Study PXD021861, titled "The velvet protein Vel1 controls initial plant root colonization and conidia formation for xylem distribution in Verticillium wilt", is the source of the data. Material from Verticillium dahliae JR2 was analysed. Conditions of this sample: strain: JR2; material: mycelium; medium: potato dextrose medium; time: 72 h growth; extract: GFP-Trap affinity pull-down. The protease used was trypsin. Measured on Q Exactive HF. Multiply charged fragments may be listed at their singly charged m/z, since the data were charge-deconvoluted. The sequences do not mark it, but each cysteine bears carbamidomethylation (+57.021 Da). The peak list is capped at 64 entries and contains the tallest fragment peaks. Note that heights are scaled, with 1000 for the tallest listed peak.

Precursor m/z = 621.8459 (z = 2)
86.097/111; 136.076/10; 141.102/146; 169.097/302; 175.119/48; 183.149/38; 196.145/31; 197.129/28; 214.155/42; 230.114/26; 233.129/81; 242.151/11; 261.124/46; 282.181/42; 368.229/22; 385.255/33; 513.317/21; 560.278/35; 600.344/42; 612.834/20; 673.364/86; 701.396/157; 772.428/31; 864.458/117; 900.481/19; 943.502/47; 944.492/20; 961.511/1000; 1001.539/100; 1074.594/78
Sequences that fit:
1. APIPYTSQPLR	99%
Modifications: none
Chemical formula: C57H91N15O16
Monoisotopic mass: 1241.6768 Da
Explained intensity: 83%
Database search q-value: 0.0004
Observed mass: 1241.677 Da
Order not shown by the fragments: A1-P2, P9-L10
Ion assignments: imm(L/I) (86.097); imm(Y) (136.076); a2 (141.102); b2 (169.097); y1 (175.119); int. PY-CO (233.129); int. PY (261.124); b3 (282.181); y3-NH3 (368.229); y3 (385.255); y4 (513.317); y5 (600.344); y6 (701.396); y7 (864.458); y8-H2O (943.502); y8-NH3 (944.492); y8 (961.511); y9 (1074.594)